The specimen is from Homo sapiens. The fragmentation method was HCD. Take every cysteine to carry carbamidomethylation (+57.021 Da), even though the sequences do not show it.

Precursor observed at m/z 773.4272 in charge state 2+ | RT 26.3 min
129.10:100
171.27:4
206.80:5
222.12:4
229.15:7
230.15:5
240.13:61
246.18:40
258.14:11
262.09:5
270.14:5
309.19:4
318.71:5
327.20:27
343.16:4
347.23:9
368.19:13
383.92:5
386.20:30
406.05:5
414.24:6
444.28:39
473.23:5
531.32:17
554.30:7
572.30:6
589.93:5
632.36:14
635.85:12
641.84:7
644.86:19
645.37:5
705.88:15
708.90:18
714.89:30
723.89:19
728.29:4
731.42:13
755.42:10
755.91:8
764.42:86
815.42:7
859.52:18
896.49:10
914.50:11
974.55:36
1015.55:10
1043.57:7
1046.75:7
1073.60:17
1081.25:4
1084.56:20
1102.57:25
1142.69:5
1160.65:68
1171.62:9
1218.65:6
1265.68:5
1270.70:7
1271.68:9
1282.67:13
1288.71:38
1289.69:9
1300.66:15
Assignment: EKQSVDKVTSPTKV (confident)
Mods: none | Calculated mass: 1544.8410 Da | Protein match: Caldesmon (CALD1, Q05682) | Position in protein: 780-793 | Order taken from the database: none
Fragment ions:
  229.15 y2-NH3+
  230.15 a2+
  240.13 b2-H2O+
  246.18 y2+
  258.14 b2+
  327.20 int(PTK)
  347.23 y3+
  368.19 b3-H2O+
  386.20 b3+
  414.24 int(SPTK)
  444.28 y4+
  473.23 b4+
  531.32 y5+
  554.30 b5-H2O+
  572.30 b5+
  632.36 y6+
  635.85 y12-H2O++
  641.84 b12-H2O++
  644.86 y12++
  705.88 b13-H2O++
  708.90 y13++
  714.89 b13++
  731.42 y7+
  764.42 prec-H2O++
  815.42 b7+
  859.52 y8+
  896.49 b8-H2O+
  914.50 b8+
  974.55 y9+
  1015.55 b9+
  1073.60 y10+
  1084.56 b10-H2O+
  1102.57 b10+
  1160.65 y11+
  1270.70 y12-H2O+
  1271.68 y12-NH3+
  1282.67 b12-H2O+
  1288.71 y12+
  1300.66 b12+